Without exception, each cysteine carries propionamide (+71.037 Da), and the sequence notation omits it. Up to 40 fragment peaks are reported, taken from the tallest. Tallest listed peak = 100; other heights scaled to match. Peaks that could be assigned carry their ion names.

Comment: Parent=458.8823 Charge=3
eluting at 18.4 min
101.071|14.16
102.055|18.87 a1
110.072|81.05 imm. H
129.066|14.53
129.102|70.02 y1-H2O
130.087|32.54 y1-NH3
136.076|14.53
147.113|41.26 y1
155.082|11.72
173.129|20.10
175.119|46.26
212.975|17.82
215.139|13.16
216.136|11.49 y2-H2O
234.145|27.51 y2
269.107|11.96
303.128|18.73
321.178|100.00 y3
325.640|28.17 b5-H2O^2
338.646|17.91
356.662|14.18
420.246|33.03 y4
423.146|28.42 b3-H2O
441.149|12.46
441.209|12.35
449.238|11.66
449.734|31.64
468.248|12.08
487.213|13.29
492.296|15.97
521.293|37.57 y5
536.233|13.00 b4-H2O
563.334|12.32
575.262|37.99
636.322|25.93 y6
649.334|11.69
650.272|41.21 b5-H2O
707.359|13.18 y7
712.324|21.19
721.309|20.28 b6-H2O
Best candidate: ECHLNADTVSSK
Assignment confidence: 99%
Competing matches: n/a
Modifications: only the fixed ones; Molecular formula: C55H91N17O22S; Theoretical neutral mass: 1373.6245 Da; Precursor error: +0.4 ppm; Explained intensity: 60%; Bond coverage: 7 of 11; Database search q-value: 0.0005; From protein: AP-1 complex subunit beta-1 (AP2B1, Q08DS7); Neutral mass: 1373.625 Da

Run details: The sample was sourced from Bos taurus. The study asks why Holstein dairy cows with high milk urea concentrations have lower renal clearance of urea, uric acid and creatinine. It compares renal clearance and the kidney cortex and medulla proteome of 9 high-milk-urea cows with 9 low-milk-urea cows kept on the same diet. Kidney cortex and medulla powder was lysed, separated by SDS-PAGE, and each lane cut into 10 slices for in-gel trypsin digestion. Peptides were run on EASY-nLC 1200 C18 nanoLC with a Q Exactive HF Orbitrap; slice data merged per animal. Sample details: strain: German Holstein; material: kidney cortex and medulla; medium: total mixed ration, 15% crude protein. Digestion: trypsin. Instrument = Q Exactive HF.